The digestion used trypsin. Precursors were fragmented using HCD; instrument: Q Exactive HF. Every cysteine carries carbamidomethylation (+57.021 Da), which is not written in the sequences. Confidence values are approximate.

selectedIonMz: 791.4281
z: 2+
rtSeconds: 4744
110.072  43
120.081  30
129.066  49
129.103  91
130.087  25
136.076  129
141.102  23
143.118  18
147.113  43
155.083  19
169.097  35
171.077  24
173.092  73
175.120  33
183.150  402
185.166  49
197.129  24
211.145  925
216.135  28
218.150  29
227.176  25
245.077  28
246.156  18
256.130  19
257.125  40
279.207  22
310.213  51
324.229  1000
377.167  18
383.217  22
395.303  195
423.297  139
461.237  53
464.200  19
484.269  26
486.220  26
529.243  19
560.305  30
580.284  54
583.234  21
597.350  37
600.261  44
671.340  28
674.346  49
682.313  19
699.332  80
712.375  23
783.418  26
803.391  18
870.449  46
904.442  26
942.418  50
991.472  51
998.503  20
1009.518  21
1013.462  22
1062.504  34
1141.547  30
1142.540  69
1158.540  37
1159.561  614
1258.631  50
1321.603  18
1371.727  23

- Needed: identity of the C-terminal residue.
  Lysine (K)

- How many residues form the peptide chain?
  The peptide has 15 residues.

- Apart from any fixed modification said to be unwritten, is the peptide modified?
  No reportable modification.

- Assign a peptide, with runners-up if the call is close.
  PLLVPASTENVNEAK
Confidence: 0.99

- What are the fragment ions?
  b3	324.23
b2	211.15
y11	1159.56
a2	183.15
a4	395.30
b4	423.30
y1-H2O	129.10
y11-NH3	1142.54
y11^2	580.28
y4	461.24
int LVP	310.21
y9	991.47
y12	1258.63
y6	674.35
int PASTEN	600.26
y1	147.11
int PA	169.10
y10	1062.50
y5	560.31
y11-H2O	1141.55
y2	218.15
y8	904.44
int PASTE	486.22
int LL	227.18
y1-NH3	130.09
int VP	197.13
int PA-CO	141.10
int PAS	256.13
y7	803.39